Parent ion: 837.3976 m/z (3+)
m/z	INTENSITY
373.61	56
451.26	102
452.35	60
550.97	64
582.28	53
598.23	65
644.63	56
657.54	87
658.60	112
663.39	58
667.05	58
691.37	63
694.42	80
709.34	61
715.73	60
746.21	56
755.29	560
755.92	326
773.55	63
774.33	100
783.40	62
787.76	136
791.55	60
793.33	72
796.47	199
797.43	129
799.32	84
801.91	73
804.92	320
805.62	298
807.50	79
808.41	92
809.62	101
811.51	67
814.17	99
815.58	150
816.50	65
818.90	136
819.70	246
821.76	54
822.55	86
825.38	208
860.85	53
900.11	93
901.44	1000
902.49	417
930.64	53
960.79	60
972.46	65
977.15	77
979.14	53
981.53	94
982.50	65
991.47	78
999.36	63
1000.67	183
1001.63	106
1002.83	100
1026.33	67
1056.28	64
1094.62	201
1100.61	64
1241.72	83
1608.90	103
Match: TSDSQYDALITSNLVPM[+15.9949]YEAFK selected as M+1
How sure: highly likely, 90%
Not ruled out: none found
Formula: C111H169N25O39S | Monoisotopic mass: 2508.1730 Da | Cleavages seen: 6 of 21
Identified fragments: 451.26: y7++ | 657.54: y5 | 755.29: b14++ | 804.92: b15++ | 821.76: y14++ | 901.44: y7 | 902.49: y7 isotope | 981.53: b9 | 1000.67: y8 | 1001.63: y8 isotope | 1094.62: b10 | 1608.90: b15

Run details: Sample source (organism): Sus scrofa domesticus. Experimental condition: strain: German landrace; material: feces; health: healthy; time: day 30; extract: TRIzol protein extract, in-gel tryptic digest; fraction: gel slice 03. The digesting enzyme was trypsin. Instrument: LTQ Orbitrap Velos; fragmentation: CID. Fragment masses are of low resolution, good to about 0.5 m/z.